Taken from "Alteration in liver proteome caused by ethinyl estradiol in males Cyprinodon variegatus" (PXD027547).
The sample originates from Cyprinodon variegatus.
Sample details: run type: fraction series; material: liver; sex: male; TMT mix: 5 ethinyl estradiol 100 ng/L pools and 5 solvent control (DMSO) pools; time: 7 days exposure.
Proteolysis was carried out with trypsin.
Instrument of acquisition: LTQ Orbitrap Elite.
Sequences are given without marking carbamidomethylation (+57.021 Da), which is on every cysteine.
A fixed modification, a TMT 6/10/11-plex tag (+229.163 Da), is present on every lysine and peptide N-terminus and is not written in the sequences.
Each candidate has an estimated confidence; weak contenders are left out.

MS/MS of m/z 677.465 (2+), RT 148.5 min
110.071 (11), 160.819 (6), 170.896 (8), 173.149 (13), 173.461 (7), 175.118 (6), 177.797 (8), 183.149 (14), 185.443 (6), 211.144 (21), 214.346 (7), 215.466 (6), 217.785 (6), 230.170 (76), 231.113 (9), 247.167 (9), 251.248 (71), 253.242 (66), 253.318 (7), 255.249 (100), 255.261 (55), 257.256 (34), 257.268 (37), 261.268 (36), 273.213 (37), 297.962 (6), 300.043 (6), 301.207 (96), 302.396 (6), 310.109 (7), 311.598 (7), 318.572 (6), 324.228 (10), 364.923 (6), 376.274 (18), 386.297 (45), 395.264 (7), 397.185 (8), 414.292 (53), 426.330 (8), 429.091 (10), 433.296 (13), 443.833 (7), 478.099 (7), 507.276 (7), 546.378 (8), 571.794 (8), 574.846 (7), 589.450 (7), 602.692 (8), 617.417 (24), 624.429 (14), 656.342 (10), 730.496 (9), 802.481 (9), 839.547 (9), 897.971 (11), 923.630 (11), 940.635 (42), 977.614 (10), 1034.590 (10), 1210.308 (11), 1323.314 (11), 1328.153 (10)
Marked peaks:
mz,ion
230.170,tag ion
273.213,a1
301.207,b1
324.228,internal-IPL
376.274,y1
386.297,a2
395.264,internal-PLLA
414.292,b2
433.296,y2
546.378,y3
617.417,y4
624.429,b4
730.496,y5
940.635,y7
Best candidate: AIPLLALGK - 99%
PTMs: only the fixed ones | Elemental formula: C59[13C]8H118N12[15N]2O14 | Calculated mass: 1352.9161 Da | Cleavages seen: 7 of 8 | Precursor neutral mass: 1352.915 Da | Termini: one end was not made by the enzyme | Stretches of unproven order: P3-L4